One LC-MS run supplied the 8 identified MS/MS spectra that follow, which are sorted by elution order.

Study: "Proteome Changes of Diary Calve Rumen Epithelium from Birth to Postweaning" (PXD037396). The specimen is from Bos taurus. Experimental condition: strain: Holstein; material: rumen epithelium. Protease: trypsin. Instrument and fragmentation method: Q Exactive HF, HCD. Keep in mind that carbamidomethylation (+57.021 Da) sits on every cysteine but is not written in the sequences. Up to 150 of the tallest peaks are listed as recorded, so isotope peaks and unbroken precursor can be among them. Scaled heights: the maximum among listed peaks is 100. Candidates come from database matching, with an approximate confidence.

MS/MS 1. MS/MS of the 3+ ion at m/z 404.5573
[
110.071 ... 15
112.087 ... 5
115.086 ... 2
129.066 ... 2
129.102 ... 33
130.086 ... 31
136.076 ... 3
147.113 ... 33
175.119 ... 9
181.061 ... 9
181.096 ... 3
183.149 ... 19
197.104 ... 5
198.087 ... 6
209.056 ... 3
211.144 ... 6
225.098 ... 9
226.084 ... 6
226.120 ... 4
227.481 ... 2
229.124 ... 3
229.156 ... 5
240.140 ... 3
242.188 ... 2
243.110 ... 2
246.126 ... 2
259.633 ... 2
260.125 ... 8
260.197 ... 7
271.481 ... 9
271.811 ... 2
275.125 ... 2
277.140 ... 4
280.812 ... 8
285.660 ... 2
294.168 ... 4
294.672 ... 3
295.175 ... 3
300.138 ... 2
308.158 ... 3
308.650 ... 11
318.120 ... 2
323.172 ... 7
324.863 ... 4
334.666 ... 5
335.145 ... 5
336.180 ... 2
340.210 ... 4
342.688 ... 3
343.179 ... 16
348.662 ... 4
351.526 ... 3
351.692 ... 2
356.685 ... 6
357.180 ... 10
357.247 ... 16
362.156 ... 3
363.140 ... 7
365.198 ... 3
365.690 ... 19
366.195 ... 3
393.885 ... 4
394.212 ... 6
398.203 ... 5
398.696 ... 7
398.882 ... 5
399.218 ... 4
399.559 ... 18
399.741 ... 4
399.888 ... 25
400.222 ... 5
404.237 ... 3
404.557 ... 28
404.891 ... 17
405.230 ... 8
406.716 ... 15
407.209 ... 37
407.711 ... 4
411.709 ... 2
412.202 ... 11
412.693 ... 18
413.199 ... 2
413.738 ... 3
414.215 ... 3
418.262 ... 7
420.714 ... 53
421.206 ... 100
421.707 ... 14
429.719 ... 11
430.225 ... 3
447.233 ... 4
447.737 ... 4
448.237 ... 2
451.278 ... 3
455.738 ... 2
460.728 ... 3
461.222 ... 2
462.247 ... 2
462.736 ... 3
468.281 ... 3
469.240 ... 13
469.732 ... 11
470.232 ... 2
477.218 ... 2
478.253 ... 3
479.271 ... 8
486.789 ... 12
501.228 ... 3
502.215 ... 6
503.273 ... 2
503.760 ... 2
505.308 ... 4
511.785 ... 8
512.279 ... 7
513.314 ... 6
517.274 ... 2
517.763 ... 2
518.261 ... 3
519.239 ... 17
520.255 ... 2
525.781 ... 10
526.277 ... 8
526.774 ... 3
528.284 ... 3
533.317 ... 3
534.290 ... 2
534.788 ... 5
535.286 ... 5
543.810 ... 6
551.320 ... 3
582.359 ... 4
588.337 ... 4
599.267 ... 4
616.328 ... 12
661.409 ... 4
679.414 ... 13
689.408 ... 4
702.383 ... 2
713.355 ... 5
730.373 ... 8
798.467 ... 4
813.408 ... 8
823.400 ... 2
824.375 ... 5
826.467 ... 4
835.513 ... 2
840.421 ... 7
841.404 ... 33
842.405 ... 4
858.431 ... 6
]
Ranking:
- RQEREPQLR (prob. 0.90)
Mass error: -2.5 ppm | Intensity explained: 8% | Bond coverage: 5 of 8 | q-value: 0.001 | Order not shown by the fragments: Q2-R4, P6-Q7
Fragment annotation: y1 (175.119) | y4 (513.314) | y8++ (528.284) | b4++ (285.660) | b7++ (462.736) | y7-NH3++ (455.738) | precursor-NH3+++ (398.882) | precursor+++ (404.557) | imm. R-NH3 (112.087) | precursor-NH3+++ iso1 (399.218) | precursor+++ iso1 (404.891) | precursor+++ iso2 (405.230)

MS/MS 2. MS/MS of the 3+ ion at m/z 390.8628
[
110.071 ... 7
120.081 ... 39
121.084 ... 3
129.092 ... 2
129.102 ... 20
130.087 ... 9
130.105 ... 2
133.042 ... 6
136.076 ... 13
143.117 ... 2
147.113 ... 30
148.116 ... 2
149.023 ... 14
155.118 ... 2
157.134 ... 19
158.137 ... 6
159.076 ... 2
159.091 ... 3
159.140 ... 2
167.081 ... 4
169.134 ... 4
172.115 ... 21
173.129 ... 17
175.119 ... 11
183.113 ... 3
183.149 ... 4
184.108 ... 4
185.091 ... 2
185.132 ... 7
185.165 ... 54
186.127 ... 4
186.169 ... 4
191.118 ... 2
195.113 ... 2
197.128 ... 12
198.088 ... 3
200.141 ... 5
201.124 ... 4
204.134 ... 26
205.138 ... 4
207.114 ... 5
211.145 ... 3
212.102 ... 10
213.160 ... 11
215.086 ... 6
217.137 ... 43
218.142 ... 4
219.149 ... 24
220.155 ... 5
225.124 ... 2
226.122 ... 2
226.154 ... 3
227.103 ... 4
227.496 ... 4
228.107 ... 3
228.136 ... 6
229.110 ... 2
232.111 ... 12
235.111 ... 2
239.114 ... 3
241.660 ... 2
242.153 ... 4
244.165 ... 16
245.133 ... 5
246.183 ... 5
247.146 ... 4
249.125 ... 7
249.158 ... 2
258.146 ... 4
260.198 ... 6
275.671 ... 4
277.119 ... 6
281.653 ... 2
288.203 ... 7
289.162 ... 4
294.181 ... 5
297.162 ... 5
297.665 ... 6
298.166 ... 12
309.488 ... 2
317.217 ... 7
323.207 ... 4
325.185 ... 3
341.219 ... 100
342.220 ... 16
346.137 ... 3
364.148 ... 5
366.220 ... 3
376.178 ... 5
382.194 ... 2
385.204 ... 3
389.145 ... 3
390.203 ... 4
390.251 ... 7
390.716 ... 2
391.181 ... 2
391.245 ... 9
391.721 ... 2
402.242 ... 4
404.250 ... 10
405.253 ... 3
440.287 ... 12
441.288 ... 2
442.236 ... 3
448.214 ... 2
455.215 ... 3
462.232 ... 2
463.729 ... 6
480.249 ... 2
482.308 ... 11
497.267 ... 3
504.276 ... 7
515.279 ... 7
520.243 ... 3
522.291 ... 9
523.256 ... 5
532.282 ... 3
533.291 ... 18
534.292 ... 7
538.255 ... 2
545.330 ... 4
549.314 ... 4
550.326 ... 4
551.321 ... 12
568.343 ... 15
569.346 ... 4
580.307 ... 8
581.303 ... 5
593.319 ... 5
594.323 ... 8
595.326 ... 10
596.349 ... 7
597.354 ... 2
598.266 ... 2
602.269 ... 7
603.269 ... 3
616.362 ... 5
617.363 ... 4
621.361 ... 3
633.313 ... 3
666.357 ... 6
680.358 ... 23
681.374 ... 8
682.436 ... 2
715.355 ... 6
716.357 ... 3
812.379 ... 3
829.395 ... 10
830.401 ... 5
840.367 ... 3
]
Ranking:
- MIPNLCTHGK (prob. 0.99)
Mass error: -1.7 ppm | Intensity explained: 19% | Bond coverage: 7 of 9 | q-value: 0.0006 | Order not shown by the fragments: M1-I2, T7-H8
Fragment annotation: y1 (147.113) | y2 (204.134) | y4 (442.236) | y5 (602.269) | y6 (715.355) | y7 (829.395) | y8++ (463.729) | y8+++ (309.488) | b2 (245.133) | y1-H2O (129.102) | y1-NH3 (130.087) | y8-NH3++ (455.215) | b7-H2O (812.379) | a2 (217.137) | imm. H (110.071) | imm. C(cam) (133.042) | y1-H2O iso1 (130.105) | y1 iso1 (148.116) | y2 iso1 (205.138) | a2 iso1 (218.142) | y5 iso1 (603.269) | y6 iso1 (716.357) | y7 iso1 (830.401)

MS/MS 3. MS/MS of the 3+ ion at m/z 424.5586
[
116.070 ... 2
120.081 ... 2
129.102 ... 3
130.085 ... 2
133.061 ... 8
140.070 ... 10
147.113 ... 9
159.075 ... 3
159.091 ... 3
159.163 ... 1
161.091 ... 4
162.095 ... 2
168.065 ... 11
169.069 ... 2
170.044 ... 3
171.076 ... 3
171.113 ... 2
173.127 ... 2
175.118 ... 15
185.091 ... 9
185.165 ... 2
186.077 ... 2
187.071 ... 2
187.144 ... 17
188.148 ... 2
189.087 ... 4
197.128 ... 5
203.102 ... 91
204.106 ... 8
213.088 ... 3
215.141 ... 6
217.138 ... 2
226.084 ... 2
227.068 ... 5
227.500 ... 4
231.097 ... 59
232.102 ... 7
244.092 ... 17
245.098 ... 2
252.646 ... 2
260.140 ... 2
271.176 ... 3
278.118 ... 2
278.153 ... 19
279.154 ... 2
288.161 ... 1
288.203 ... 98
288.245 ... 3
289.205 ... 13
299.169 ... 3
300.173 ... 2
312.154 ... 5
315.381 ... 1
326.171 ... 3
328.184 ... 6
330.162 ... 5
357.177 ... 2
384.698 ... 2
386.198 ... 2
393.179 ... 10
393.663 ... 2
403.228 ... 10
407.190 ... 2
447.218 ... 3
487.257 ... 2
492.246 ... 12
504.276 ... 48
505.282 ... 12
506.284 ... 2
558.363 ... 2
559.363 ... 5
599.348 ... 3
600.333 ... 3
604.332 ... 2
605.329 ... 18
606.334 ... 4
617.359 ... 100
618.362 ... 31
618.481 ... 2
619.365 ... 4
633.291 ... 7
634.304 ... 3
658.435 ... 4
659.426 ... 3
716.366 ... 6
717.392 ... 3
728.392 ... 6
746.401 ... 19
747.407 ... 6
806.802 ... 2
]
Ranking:
- NIIYTYKDNK (prob. 0.85)
Mass error: -1.4 ppm | Intensity explained: 12% | Bond coverage: 4 of 9 | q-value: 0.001 | Order not shown by the fragments: N1-Y4, K7-N9
Fragment annotation: y1 (147.113) | y4++ (252.646) | y6++ (384.698) | b4 (504.276) | b5 (605.329) | y1-H2O (129.102) | y1-NH3 (130.085) | b4-NH3 (487.257) | b4 iso1 (505.282) | b4 iso2 (506.284) | b5 iso1 (606.334)

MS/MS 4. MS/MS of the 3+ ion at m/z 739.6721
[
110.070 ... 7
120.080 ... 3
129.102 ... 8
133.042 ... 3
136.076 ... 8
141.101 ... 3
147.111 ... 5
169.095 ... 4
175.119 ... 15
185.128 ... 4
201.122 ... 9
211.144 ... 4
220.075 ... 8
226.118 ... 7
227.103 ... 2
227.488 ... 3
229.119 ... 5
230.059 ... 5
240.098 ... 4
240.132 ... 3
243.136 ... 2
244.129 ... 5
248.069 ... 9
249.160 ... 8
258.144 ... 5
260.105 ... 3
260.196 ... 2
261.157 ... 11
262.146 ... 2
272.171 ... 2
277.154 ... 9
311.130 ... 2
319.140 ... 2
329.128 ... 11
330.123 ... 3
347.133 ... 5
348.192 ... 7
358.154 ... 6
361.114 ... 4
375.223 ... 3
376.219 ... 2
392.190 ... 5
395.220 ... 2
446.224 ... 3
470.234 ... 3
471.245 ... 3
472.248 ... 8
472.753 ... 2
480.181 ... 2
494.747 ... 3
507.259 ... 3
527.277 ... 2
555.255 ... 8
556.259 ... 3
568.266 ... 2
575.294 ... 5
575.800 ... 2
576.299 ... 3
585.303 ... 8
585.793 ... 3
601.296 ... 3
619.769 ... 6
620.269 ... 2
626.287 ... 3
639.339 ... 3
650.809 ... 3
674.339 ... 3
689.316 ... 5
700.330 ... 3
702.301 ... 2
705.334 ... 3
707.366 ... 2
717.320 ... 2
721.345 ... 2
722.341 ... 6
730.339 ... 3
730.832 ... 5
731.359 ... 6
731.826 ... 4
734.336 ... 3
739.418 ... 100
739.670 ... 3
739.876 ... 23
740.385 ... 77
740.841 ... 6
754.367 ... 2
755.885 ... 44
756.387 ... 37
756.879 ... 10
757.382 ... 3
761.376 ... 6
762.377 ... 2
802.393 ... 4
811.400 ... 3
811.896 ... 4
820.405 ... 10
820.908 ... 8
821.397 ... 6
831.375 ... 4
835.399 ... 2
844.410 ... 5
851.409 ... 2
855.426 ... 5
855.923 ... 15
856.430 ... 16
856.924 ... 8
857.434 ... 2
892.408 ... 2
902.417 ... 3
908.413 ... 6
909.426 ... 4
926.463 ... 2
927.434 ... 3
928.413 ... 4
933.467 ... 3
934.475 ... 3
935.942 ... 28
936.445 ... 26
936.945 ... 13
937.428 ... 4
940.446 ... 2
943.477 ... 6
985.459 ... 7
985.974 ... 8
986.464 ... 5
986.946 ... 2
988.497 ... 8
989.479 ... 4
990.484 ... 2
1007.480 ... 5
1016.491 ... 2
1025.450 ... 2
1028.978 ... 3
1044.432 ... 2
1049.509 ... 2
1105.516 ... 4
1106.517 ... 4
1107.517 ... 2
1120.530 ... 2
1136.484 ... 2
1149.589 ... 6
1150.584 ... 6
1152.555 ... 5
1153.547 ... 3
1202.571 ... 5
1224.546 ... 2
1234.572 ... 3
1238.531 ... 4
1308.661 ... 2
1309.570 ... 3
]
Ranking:
- CSVCAEPIMPEPGREETVR (prob. 0.99)
Mass error: -3.6 ppm | Intensity explained: 34% | Bond coverage: 12 of 18 | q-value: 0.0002 | Order not shown by the fragments: P10-E11, P12-G13, R14-V18
Fragment annotation: y1 (175.119) | y6++ (395.220) | y8 (943.477) | y8++ (472.248) | y10++ (585.303) | y11++ (650.809) | y12++ (707.366) | y13++ (755.885) | y14++ (820.405) | y15++ (855.923) | y16++ (935.942) | y17++ (985.459) | y18++ (1028.978) | b2 (248.069) | b3 (347.133) | y4-NH3++ (244.129) | y8-NH3 (926.463) | y10-NH3 (1152.555) | y14-H2O++ (811.400) | y14-NH3++ (811.896) | y16-NH3++ (927.434) | b2-H2O (230.059) | b3-H2O (329.128) | a1 (133.042) | a2 (220.075) | a3 (319.140) | precursor+++ (739.670) | CAE internal (361.114) | y8++ iso1 (472.753) | y13++ iso1 (756.387) | y14++ iso1 (820.908) | y15++ iso1 (856.430) | y15++ iso2 (856.924) | y16++ iso1 (936.445) | y16++ iso2 (936.945)

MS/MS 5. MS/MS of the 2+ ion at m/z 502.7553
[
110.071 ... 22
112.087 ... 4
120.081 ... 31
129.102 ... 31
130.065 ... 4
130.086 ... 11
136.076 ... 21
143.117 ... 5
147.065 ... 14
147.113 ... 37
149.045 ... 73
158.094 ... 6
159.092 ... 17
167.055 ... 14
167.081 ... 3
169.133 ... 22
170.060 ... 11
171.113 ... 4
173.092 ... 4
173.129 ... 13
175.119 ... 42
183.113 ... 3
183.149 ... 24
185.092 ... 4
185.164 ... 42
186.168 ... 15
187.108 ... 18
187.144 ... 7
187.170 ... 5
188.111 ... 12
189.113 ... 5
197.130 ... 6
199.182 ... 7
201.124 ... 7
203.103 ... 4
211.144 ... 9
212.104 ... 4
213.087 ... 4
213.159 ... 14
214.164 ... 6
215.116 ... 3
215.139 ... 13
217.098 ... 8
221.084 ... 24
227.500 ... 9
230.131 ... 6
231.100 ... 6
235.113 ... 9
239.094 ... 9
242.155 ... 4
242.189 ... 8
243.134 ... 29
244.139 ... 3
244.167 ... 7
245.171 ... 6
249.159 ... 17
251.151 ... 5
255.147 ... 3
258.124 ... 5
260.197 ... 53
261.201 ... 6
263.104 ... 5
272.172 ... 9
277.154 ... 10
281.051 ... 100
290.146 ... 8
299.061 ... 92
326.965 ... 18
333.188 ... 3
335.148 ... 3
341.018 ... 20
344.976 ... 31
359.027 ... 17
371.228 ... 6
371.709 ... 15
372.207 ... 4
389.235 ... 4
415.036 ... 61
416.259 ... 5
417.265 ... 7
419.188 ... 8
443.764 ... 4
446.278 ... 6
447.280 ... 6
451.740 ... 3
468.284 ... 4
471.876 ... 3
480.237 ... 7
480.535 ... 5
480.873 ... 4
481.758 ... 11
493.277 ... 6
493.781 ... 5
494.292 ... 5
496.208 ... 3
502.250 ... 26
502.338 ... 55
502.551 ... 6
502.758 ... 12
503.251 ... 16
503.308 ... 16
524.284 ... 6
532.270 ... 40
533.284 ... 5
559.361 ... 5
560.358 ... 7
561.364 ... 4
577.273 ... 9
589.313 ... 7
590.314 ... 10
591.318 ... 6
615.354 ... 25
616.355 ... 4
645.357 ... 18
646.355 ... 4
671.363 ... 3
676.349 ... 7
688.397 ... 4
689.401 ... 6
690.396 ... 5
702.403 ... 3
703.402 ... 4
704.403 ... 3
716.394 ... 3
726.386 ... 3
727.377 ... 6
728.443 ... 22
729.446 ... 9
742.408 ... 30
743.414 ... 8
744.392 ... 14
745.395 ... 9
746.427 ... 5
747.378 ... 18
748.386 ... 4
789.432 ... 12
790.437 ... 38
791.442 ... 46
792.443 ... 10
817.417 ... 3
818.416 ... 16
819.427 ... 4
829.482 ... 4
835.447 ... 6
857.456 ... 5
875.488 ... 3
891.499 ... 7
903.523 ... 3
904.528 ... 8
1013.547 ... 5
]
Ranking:
- WAAVLECR (prob. 0.90)
Mass error: +5.1 ppm | Intensity explained: 7% | Bond coverage: 6 of 7 | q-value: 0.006 | Order not shown by the fragments: L5-E6
Fragment annotation: y1 (175.119) | y2 (335.148) | y4 (577.273) | y5 (676.349) | y6 (747.378) | y7 (818.416) | b2 (258.124) | y1-NH3 (158.094) | a2 (230.131) | imm. R-NH3 (112.087) | imm. W (159.092) | y6 iso1 (748.386)

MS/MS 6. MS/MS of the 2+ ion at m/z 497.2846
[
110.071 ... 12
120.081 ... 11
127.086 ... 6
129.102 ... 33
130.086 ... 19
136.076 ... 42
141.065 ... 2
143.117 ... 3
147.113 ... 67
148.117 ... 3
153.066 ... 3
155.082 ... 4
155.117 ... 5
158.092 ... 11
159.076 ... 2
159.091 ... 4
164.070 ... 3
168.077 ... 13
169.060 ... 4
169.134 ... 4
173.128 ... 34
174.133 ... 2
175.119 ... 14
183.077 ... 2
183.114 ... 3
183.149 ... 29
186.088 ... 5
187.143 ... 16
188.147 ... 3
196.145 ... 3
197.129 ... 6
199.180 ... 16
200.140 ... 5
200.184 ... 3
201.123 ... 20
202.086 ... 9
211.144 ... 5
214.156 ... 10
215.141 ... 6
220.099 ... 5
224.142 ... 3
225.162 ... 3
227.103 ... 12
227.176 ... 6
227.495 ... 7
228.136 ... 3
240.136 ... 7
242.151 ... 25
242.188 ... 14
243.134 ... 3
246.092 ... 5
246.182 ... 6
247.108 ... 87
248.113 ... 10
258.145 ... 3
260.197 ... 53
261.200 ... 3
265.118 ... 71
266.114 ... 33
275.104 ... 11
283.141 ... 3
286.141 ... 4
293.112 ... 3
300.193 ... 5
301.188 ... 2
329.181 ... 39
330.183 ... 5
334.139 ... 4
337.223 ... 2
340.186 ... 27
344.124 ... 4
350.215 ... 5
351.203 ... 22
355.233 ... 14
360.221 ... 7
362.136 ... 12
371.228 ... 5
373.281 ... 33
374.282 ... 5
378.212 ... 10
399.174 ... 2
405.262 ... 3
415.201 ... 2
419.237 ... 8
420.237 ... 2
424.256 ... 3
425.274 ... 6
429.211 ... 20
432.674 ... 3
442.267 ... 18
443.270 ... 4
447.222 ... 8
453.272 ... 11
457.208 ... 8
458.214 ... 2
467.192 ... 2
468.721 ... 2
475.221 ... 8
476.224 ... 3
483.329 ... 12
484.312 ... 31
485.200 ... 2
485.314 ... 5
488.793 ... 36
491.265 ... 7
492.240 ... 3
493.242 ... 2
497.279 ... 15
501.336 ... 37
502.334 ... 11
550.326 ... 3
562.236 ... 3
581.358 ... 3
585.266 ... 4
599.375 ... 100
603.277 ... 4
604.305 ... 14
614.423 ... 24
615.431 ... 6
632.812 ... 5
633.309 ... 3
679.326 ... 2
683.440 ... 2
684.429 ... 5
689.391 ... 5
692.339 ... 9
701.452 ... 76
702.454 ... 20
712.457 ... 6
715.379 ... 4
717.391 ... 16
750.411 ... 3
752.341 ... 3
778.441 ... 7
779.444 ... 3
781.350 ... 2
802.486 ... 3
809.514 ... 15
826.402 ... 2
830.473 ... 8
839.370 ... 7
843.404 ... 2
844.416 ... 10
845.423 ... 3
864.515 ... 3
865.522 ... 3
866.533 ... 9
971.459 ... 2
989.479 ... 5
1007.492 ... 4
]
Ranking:
- EYSLQILK (prob. 0.99)
Mass error: +0.4 ppm | Intensity explained: 40% | Bond coverage: 7 of 7 | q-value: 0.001 | Order not shown by the fragments: none
Fragment annotation: y1 (147.113) | y2 (260.197) | y3 (373.281) | y4 (501.336) | y5 (614.423) | y6 (701.452) | y7 (864.515) | b2 (293.112) | y1-H2O (129.102) | y1-NH3 (130.086) | y2-H2O (242.188) | y4-H2O (483.329) | y4-NH3 (484.312) | y6-H2O (683.440) | y6-NH3 (684.429) | b2-H2O (275.104) | b3-H2O (362.136) | b4-H2O (475.221) | b5-H2O (603.277) | a2 (265.118) | SLQ internal (329.181) | LQI internal (355.233) | SLQI internal (442.267) | imm. Y (136.076) | y1 iso1 (148.117) | y2 iso1 (261.200) | SLQ internal iso1 (330.183) | y3 iso1 (374.282) | SLQI internal iso1 (443.270) | b4-H2O iso1 (476.224) | y4-NH3 iso1 (485.314) | y5 iso1 (615.431) | y6 iso1 (702.454) | y7 iso1 (865.522)
Another precursor seems to contribute: QGPIPELLK (2+, m/z 497.80): b2 (186.088) | b3 (283.141) | y5 (599.375) | y6 (712.457) | y7 (809.514) | y8 (866.533)

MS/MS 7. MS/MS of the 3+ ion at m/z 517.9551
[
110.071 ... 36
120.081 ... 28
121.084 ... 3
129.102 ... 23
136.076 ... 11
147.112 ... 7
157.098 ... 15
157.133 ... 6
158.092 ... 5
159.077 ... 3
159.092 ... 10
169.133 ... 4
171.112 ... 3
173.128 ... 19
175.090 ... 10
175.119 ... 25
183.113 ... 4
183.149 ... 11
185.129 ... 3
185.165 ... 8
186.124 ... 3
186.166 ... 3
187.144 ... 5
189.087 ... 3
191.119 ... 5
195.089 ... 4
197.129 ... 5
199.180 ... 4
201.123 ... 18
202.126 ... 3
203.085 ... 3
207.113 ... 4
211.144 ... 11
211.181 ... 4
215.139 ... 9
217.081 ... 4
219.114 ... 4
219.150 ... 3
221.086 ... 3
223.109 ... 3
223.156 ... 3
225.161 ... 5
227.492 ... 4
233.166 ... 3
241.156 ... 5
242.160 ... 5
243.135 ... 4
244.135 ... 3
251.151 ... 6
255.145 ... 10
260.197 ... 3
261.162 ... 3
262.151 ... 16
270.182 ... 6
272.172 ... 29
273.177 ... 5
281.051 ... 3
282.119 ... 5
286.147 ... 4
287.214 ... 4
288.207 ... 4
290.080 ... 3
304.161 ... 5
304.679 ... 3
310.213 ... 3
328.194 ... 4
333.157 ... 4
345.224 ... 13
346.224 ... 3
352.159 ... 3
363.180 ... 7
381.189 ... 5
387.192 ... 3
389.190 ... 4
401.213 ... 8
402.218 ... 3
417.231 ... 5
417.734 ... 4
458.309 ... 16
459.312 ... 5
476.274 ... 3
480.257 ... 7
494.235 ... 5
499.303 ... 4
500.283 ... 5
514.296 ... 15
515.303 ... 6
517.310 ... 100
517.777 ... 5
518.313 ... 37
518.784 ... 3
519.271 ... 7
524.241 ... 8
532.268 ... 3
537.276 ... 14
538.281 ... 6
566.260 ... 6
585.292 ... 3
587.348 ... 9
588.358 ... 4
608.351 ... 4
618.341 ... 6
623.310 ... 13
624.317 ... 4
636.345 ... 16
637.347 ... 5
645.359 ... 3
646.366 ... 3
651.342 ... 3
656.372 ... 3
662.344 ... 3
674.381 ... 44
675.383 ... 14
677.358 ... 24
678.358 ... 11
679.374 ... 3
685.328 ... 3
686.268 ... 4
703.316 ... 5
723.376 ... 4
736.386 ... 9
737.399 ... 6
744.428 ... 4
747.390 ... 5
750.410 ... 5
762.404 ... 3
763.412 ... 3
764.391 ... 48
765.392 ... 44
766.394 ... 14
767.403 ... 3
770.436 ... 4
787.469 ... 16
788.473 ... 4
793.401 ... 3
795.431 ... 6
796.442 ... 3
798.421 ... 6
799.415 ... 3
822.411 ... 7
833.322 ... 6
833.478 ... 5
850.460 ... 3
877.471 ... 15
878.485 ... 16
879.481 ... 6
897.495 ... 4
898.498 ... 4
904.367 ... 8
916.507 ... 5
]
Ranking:
- GHSVVGVEISELGIR (prob. 0.99)
Mass error: +1.2 ppm | Intensity explained: 25% | Bond coverage: 13 of 14 | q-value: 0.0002 | Order not shown by the fragments: G1-H2
Fragment annotation: y1 (175.119) | y2 (288.207) | y3 (345.224) | y4 (458.309) | y5 (587.348) | y6 (674.381) | y7 (787.469) | y8 (916.507) | b2 (195.089) | b3 (282.119) | b4 (381.189) | b5 (480.257) | b6 (537.276) | b7 (636.345) | b9 (878.485) | y1-NH3 (158.092) | y3-NH3 (328.194) | y6-H2O (656.372) | y7-NH3 (770.436) | y8-H2O (898.498) | b4-H2O (363.180) | b7-H2O (618.341) | b8-H2O (747.390) | a7 (608.351) | imm. H (110.071) | y3 iso1 (346.224) | y4 iso1 (459.312) | b6 iso1 (538.281) | b7 iso1 (637.347) | y6 iso1 (675.383) | y7 iso1 (788.473) | b9 iso1 (879.481)
Another precursor seems to contribute: GVLSYLEPR (2+, m/z 517.29): b2 (157.098) | b3 (270.182) | y2 (272.172) | y3 (401.213) | y4 (514.296) | y5 (677.358) | b7 (762.404) | y6 (764.391)

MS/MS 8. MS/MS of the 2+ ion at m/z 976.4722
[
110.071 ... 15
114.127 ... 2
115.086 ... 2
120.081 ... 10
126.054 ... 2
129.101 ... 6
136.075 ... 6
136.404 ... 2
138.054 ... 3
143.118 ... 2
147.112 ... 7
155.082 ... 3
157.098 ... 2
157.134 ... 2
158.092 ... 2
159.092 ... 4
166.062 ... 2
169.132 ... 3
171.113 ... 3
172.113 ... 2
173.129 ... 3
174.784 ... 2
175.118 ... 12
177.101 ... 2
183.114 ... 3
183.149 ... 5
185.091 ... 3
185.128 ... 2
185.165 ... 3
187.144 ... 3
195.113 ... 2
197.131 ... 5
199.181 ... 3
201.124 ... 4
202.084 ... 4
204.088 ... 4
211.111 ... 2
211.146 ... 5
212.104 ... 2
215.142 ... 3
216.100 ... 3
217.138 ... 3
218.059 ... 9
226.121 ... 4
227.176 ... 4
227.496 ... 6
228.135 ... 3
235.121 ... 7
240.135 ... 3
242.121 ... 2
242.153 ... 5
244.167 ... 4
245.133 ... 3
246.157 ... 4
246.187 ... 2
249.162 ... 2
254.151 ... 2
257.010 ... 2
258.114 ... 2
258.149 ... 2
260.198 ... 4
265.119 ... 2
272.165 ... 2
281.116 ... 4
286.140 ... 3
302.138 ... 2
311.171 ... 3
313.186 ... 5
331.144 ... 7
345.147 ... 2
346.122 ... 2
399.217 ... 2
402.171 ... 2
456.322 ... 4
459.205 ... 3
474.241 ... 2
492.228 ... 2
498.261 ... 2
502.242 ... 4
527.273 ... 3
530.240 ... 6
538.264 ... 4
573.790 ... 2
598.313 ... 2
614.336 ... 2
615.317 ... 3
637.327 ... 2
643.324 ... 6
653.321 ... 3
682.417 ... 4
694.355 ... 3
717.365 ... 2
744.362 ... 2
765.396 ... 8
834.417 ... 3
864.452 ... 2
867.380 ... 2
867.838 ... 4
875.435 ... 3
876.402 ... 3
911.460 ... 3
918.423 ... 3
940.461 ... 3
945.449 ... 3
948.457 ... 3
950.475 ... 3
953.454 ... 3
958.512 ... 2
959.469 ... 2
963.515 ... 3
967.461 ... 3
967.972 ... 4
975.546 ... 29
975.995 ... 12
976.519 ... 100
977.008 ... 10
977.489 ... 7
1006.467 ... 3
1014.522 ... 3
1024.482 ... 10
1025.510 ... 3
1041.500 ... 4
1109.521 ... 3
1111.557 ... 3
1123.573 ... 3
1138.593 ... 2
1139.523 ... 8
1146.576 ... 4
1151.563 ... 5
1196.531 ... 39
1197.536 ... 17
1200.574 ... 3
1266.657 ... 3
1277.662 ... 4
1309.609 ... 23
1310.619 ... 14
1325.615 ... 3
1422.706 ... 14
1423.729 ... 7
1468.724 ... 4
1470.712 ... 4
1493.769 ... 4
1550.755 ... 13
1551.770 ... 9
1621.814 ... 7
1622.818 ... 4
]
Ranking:
- GCLAGALLGDCVGAVYEAR (prob. 0.99)
Mass error: +0.3 ppm | Intensity explained: 34% | Bond coverage: 15 of 18 | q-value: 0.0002 | Order not shown by the fragments: G1-C2, G13-A14, Y16-E17
Fragment annotation: y1 (175.118) | y2 (246.157) | y4 (538.264) | y5 (637.327) | y7 (765.396) | y8 (864.452) | y9 (1024.482) | y10 (1139.523) | y11 (1196.531) | y12 (1309.609) | y13 (1422.706) | y14 (1493.769) | y15 (1550.755) | y16 (1621.814) | b2 (218.059) | b3 (331.144) | b5 (459.205) | b6 (530.240) | b7 (643.324) | y1-NH3 (158.092) | y9-H2O (1006.467) | a6 (502.242) | precursor-H2O++ (967.461) | precursor-NH3++ (967.972) | VGA internal (228.135) | LGD internal (286.140) | LAGA internal (313.186) | imm. Y (136.075) | y11 iso1 (1197.536) | y12 iso1 (1310.619) | y15 iso1 (1551.770) | y16 iso1 (1622.818)